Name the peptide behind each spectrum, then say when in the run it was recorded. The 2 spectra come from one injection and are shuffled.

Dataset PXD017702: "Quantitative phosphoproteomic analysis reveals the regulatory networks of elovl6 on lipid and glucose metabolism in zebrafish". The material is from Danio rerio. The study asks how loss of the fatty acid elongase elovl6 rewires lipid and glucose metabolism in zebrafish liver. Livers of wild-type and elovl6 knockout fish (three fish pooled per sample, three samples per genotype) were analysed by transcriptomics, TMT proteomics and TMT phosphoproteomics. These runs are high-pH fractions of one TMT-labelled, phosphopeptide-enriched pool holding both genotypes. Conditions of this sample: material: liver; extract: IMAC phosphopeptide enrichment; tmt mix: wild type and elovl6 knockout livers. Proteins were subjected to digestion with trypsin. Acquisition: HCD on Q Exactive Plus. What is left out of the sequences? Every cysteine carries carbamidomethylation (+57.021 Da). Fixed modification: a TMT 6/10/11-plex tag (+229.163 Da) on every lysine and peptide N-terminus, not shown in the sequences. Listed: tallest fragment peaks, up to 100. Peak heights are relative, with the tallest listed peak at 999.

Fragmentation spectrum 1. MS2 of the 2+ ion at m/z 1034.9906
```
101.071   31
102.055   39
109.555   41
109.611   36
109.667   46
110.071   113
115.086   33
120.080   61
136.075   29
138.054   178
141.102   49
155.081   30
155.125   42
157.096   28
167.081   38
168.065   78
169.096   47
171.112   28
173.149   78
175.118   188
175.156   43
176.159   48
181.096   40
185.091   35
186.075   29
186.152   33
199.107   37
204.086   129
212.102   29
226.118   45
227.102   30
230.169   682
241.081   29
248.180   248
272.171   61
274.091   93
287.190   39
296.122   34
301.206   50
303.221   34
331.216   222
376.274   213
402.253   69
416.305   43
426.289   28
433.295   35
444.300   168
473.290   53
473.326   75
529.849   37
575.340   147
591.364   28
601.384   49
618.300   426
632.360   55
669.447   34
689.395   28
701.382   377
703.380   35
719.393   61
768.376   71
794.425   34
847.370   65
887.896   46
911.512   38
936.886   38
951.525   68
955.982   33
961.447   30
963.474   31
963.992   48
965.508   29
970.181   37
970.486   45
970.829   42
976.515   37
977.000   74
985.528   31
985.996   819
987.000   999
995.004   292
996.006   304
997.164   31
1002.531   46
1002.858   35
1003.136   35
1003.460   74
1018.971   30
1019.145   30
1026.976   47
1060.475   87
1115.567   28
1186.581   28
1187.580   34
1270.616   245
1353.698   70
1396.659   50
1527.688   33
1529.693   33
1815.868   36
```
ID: TIMGS[Phospho]PIGGVGGDGGPTMR
Confidence in the match: 0.99
Next best: none in contention
Annotation: 985.996 (precursor-H3PO4++), 230.169 (tag ion), 618.300 (y6), 701.382 (b5-H3PO4), 1270.616 (y14), 331.216 (b1), 175.118 (y1), 444.300 (b2), 575.340 (b3), 1060.475 (y12), 1003.460 (y11), 1353.698 (b13-H3PO4), 847.370 (y9), 632.360 (b4), 1396.659 (y16-H3PO4), 416.305 (a2), 911.512 (b7-H3PO4), 303.221 (a1), 1527.688 (y17-H3PO4), 212.102 (internal GGP), 426.289 (b2-H2O)
tR = 39.9 min

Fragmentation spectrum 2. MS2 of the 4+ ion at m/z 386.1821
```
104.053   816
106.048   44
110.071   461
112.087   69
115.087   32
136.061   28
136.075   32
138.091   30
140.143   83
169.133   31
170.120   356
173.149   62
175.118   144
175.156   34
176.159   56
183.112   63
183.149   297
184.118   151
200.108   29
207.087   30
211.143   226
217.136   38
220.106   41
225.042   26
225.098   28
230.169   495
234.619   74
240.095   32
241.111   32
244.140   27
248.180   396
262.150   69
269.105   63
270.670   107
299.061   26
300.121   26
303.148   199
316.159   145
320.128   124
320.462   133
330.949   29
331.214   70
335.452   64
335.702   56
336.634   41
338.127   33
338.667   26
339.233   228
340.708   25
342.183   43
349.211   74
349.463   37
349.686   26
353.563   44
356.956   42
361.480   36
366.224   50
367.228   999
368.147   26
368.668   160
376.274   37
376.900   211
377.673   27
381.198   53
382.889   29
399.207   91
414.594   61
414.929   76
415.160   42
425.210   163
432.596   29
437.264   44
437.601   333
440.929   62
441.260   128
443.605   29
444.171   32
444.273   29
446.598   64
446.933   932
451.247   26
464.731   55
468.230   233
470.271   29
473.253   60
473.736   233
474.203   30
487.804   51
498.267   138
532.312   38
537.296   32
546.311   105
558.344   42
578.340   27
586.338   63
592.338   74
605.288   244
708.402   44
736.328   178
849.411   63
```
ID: HMPLMHS[Phospho]HSR
Confidence in the match: 0.98
Next best: none in contention
Annotation: 367.228 (b1), 104.053 (imm M), 230.169 (tag ion), 110.071 (imm H), 183.149 (internal PL-CO), 605.288 (y5-H3PO4), 468.230 (y4-H3PO4), 473.736 (y8-H3PO4++), 339.233 (a1), 211.143 (internal PL), 303.148 (y5-H3PO4++), 736.328 (y6-H3PO4), 425.210 (y7-H3PO4++), 368.668 (y6-H3PO4++), 184.118 (b1++), 175.118 (y1), 498.267 (b2), 399.207 (y3), 234.619 (y4-H3PO4++), 262.150 (y2), 112.087 (imm R-NH3), 269.105 (internal MH), 849.411 (y7-H3PO4), 381.198 (y3-H2O), 708.402 (b4), 342.183 (internal MPL), 241.111 (internal MH-CO), 207.087 (internal HS-H2O), 470.271 (a2), 200.108 (y3++), 225.098 (internal HS), 244.140 (y2-H2O)
tR = 15.8 min